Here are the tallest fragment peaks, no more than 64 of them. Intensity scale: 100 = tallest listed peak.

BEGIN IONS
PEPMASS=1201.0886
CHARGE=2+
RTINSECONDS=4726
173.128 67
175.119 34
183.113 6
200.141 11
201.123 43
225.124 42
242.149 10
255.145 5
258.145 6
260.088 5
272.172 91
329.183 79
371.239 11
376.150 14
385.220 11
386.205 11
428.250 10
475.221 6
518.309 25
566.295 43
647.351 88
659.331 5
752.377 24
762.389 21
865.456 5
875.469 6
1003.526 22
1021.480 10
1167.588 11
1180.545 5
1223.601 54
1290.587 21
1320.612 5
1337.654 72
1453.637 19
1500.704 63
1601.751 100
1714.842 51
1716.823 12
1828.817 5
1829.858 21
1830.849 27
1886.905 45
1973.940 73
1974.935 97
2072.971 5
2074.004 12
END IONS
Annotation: 175.119: y1, 272.172: y2, 371.239: y3, 518.309: y4, 647.351: y5, 762.389: y6, 875.469: y7, 1003.526: y8, 1223.601: y10, 1337.654: y11, 1500.704: y12, 1601.751: y13, 1714.842: y14, 1829.858: y15, 1886.905: y16, 1973.940: y17, 2072.971: y18, 201.123: b2, 329.183: b3, 428.250: b4, 255.145: y2-NH3, 1320.612: y11-NH3, 183.113: b2-H2O, 173.128: a2, 242.149: LQ internal, 260.088: SGD internal, 1830.849: y15 iso1, 1974.935: y17 iso1
Candidate: SLQVSGDITYNGYQLDEFVPR
Assignment confidence: secure
PTMs: none
Precursor error: +1.2 ppm
Neutral mass: 2400.163 Da

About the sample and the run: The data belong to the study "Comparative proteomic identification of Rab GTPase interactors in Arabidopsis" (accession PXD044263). Taxonomy: Arabidopsis thaliana. Proteins were subjected to digestion with trypsin. Which instrument? Q Exactive.